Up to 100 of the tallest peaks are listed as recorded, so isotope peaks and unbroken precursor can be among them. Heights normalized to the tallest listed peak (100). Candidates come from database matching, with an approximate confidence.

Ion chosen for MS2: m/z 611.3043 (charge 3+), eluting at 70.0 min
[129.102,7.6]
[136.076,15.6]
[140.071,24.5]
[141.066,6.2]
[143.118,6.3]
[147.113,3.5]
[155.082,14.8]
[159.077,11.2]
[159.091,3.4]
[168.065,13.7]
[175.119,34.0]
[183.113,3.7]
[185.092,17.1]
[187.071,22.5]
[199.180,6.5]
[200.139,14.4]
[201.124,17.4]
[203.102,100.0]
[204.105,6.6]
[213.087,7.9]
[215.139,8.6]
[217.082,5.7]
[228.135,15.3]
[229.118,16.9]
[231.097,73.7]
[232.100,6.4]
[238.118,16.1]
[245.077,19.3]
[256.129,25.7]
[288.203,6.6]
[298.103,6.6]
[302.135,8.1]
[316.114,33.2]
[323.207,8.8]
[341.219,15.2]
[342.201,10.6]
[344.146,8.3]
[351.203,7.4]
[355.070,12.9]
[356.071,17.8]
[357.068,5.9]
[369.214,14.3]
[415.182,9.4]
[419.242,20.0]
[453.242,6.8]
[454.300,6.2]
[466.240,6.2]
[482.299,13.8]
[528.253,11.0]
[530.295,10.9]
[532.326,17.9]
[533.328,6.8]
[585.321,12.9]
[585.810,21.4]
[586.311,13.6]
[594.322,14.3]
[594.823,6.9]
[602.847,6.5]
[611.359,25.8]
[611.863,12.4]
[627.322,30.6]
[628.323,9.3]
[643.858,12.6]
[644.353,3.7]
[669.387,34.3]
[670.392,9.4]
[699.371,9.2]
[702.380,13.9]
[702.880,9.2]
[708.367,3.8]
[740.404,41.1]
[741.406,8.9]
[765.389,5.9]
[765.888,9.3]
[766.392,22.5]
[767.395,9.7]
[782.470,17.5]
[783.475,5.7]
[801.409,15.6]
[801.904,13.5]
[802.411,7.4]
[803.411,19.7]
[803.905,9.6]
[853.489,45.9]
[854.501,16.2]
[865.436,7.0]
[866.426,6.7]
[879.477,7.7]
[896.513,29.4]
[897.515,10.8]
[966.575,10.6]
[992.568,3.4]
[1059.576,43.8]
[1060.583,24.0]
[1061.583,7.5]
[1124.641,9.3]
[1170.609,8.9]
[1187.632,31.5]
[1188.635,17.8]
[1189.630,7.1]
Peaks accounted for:
y1 175.12
y2 288.20
y3 419.24
y4 532.33
y5 669.39
y6 782.47
y7 896.51
y8 1059.58
y8^2+ 530.30
y9 1187.63
y9^2+ 594.32
y10^2+ 643.86
y12^2+ 765.89
y13^2+ 801.41
b2 231.10
b3 302.14
y7-17 879.48
y9-17 1170.61
y9-17^2+ 585.81
y11-18^2+ 699.37
b2-18 213.09
a2 203.10
int AD-28 159.08
int AD 187.07
int VQ-28 200.14
int EV-28 201.12
int DE-28 217.08
int VQ 228.14
int EV 229.12
int DE 245.08
int EAD-18 298.10
int EAD 316.11
int DEV 344.15
int ADEV 415.18
int YNLH 528.25
immonium Y 136.08
a2 isotope 204.11
b2 isotope 232.10
y4 isotope 533.33
y9-17^2+ isotope 586.31
y9^2+ isotope 594.82
y10^2+ isotope 644.35
y5 isotope 670.39
y6 isotope 783.48
y13^2+ isotope 801.90
y13^2+ 2nd isotope 802.41
y7 isotope 897.52
y8 isotope 1060.58
y8 2nd isotope 1061.58
y9 isotope 1188.64
y9 2nd isotope 1189.63
Candidate: TEADEVQYNLHIMLR
Chance of being right: 99%
PTMs: none | Monoisotopic mass: 1830.8934 Da | Error: -1.3 ppm | Share of listed intensity explained: 59% | Bond coverage: 12 of 14 | Protein: Metal-dependent carboxypeptidase (Pden_3700, A1B8C3) | Order not shown by the fragments: T1-E2, D4-E5

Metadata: Source species: Paracoccus denitrificans SD1. Sample details: material: cells. Proteolytic enzyme: trypsin. The instrument was Orbitrap Exploris 480, and the fragmentation method was HCD.